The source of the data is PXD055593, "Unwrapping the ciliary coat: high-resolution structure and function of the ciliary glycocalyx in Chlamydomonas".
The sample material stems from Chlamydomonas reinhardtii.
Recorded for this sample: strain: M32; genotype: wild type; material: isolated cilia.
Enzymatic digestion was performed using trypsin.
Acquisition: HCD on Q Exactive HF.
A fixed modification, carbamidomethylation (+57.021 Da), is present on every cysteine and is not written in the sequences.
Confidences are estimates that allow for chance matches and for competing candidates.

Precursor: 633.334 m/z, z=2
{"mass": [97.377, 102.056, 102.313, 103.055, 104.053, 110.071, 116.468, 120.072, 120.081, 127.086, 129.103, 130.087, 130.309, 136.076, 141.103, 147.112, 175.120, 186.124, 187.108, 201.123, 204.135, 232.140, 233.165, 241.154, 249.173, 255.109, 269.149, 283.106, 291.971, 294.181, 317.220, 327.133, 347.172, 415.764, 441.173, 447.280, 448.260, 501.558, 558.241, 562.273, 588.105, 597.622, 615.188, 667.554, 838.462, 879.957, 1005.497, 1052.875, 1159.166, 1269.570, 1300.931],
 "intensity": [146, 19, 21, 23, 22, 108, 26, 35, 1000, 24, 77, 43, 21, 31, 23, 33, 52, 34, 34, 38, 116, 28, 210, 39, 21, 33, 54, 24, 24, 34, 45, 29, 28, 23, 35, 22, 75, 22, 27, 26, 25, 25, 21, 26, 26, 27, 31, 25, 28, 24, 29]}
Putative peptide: FLDGNTAVMLGK
Assignment confidence: 0.85
Also possible: none found
Modified residues: none | Chemical formula: C56H92N14O17S | Explained intensity: 57% | Cleavages seen: 5 of 11 | Precursor neutral mass: 1264.653 Da | Residues the ladder does not order: F1-L2, D3-V8
Peak labels:
immonium M	104.053
immonium F	120.081
y1-H2O	129.103
y1-NH3	130.087
y1	147.112
y2-H2O	186.124
y2-NH3	187.108
y2	204.135
a2	233.165
y3	317.220
y4	448.260
y10	1005.497